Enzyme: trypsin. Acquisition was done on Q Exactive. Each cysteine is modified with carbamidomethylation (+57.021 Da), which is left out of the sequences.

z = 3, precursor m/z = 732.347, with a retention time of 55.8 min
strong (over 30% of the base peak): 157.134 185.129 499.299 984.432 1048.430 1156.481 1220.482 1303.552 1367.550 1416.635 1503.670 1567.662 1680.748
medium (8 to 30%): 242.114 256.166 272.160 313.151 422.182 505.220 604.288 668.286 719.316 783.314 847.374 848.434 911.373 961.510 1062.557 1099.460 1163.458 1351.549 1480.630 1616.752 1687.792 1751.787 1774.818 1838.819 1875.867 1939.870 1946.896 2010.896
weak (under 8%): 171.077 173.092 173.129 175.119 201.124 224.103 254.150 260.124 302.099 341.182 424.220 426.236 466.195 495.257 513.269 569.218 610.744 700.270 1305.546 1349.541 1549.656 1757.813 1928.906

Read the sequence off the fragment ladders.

The precursor ion (m/z 732.347, charge 3+) has a neutral mass of 2194.019 Da.

Start at 19.018 (water plus a proton) and follow the y series from the C-terminus:
y1 175.119: +156.101 = R
y3 422.182: +247.063 = possibly C(+57.02) + S (order not shown)
y4 569.218: +147.036 = M(+15.99)
y5 668.286: +99.068 = V
y6 783.314: +115.028 = D
y7 911.373: +128.059 = Q
y8 1048.430: +137.057 = H
y9 1163.458: +115.028 = D
y10 1220.482: +57.024 = G
y11 1367.550: +147.068 = F
y12 1480.630: +113.080 = L/I
y13 1567.662: +87.032 = S
y14 1680.748: +113.086 = L/I
y15 1751.787: +71.039 = A
y16 1838.819: +87.032 = S
y17 1939.870: +101.051 = T
y18 2010.896: +71.026 = A
Interval from the last y ion to the full peptide (MH+): 184.13 = possibly A + L/I (order not shown)

b series (read from the N-terminus; start 1.007, a proton):
b2 185.129: +184.122 = possibly A + L/I (order not shown)
b3 256.166: +71.037 = A

What the steps support is (184.122 Da)ATSALSLFGDHQDVM[Oxidation](247.063 Da)R; they leave the rest open. L = Leu or Ile.

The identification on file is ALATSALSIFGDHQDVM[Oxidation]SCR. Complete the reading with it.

AL accounts for the 184.122 gap (calc. 184.121).
SC[Carbamidomethyl] accounts for the 247.063 gap (calc. 247.063).
Its calculated mass is 2194.015 Da, and the precursor gives 2194.019.

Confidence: 99%
Peak labels:
175.119  y1
422.182  y3
569.218  y4
668.286  y5
783.314  y6
911.373  y7
1048.430  y8
1163.458  y9
1220.482  y10
610.744  y10++
1367.550  y11
1480.630  y12
1567.662  y13
1680.748  y14
1751.787  y15
1838.819  y16
1939.870  y17
2010.896  y18
185.129  b2
256.166  b3
505.220  y4-CH4SO
604.288  y5-CH4SO
719.316  y6-CH4SO
847.374  y7-CH4SO
984.432  y8-CH4SO
1099.460  y9-CH4SO
1156.481  y10-CH4SO
1303.552  y11-CH4SO
1349.541  y11-H2O
1416.635  y12-CH4SO
1503.670  y13-CH4SO
1549.656  y13-H2O
1616.752  y14-CH4SO
1687.792  y15-CH4SO
1774.818  y16-CH4SO
1875.867  y17-CH4SO
1946.896  y18-CH4SO
426.236  b5-H2O
157.134  a2
173.092  int AT
173.129  int LS-CO
201.124  int LS
242.114  int ATS-H2O
254.150  int SAL-H2O
260.124  int ATS
272.160  int SAL
Likely co-fragmented peptide: EGDVTISFDPNIR [z=2] - b3 302.099, y4 499.299, y8 961.510, y9 1062.557